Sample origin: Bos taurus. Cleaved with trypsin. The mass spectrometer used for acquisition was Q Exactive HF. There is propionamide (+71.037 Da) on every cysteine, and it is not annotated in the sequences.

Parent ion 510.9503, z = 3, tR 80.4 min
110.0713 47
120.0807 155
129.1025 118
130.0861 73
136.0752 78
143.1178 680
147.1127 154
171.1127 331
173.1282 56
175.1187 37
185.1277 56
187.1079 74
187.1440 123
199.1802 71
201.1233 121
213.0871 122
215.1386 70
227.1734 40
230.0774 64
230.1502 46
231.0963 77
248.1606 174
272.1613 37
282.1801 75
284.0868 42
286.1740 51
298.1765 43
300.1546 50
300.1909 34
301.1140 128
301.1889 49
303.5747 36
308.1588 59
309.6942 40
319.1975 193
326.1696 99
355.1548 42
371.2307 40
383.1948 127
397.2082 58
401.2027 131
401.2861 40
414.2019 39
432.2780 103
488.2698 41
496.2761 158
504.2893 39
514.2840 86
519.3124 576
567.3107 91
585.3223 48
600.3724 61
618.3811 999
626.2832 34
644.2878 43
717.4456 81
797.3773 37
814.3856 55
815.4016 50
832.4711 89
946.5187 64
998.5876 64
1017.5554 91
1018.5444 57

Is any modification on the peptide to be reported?
The answer is no.

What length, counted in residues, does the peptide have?
15 amino acid residues.

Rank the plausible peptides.
GLETIANDVVSLATK (very high, 99%)

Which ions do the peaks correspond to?
129.1025 = y1-18 | 130.0861 = y1-17 | 143.1178 = a2 | 147.1127 = y1 | 171.1127 = b2 | 173.1282 = internal-SL-28 | 185.1277 = internal-IA | 187.1079 = internal-VS | 187.1440 = internal-TI-28 | 201.1233 = internal-SL | 213.0871 = internal-ET-18 | 215.1386 = internal-TI | 230.0774 = internal-ND | 230.1502 = y2-18 | 231.0963 = internal-ET | 248.1606 = y2 | 272.1613 = a3 | 282.1801 = internal-VSL-18 | 286.1740 = internal-TIA | 300.1546 = b3 | 300.1909 = internal-VSL | 301.1140 = internal-AND | 301.1889 = y3-18 | 309.6942 = y6^2 | 319.1975 = y3 | 371.2307 = internal-VSLA | 383.1948 = b4-18 | 401.2027 = b4 | 432.2780 = y4 | 496.2761 = b5-18 | 514.2840 = b5 | 519.3124 = y5 | 567.3107 = b6-18 | 585.3223 = b6 | 600.3724 = y6-18 | 618.3811 = y6 | 717.4456 = y7 | 814.3856 = b8 | 832.4711 = y8 | 946.5187 = y9 | 1017.5554 = y10

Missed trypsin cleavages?
None were missed.

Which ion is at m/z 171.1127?
m/z 171.1127 = b2; the first 2 residues (GL), charge 1+.

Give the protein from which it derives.
Dihydrolipoyllysine-residue acetyltransferase component of pyruvate dehydrogenase complex (DLAT, P11180), residues 533 to 547.

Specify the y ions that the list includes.
y1, y2, y3, y4, y5, y6, y7, y8, y9 and y10.